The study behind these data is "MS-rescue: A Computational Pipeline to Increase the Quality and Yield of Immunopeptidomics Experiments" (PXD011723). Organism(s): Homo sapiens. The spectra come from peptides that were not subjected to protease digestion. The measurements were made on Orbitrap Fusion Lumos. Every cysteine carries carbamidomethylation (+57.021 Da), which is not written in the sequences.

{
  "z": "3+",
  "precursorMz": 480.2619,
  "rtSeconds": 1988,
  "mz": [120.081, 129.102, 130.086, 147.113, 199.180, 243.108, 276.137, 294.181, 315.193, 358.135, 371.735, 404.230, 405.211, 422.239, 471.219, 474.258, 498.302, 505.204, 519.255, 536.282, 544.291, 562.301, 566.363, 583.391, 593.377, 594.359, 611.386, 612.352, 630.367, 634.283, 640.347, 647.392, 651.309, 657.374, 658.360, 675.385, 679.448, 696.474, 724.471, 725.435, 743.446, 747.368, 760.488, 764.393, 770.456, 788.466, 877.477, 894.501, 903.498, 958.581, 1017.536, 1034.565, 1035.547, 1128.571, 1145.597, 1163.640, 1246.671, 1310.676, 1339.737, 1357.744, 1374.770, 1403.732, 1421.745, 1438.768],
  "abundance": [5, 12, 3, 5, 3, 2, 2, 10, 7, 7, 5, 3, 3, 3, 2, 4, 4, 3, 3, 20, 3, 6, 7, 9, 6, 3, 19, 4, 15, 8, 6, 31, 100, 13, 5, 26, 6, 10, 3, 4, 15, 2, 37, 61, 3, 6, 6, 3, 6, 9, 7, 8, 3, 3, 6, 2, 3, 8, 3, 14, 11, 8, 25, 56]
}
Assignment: KM[Oxidation]KGTLIDNQFK
Confidence in the match: 99%
Alternatives: none close
Formula: C63H107N17O19S; Precursor error: -0.8 ppm; Intensity explained: 69%; Cleavages seen: 10 of 11; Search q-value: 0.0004; From protein: STING ER exit protein (STEEP1, Q9H5V9); Protein positions: 211-222; Species: Homo sapiens; Neutral mass: 1437.764 Da; Stretches of unproven order: G4-T5
Explained peaks: y5 at 651.309, y6 at 764.393, parent at 1438.768, a6 at 647.392, b6 at 675.385, y4 at 536.282, b6-CH4SO at 611.386, b6-H2O at 657.374, y1-H2O at 129.102, y2 at 294.181, y11 at 1310.676, y5-NH3 at 634.283, DNQ internal at 358.135, b9 at 1017.536, y7 at 877.477, b7 at 788.466, b5 at 562.301, b8 at 903.498, b10 at 1145.597, imm(F) at 120.081, b6-NH3 at 658.360, y1 at 147.113, b5-CH4SO at 498.302, parent-H2O+++ at 474.258, b7-CH4SO at 724.471, b5-H2O at 544.291, b3 at 404.230, y1-NH3 at 130.086, y3-NH3 at 405.211, b7-H2O at 770.456, y11-CH4SO at 1246.671, DNQF internal at 505.204, y3 at 422.239, y4-NH3 at 519.255, y9 at 1035.547, b10-NH3 at 1128.571, y10 at 1163.640, NQ internal at 243.108, b2 at 276.137, IDNQ internal at 471.219, y6-NH3 at 747.368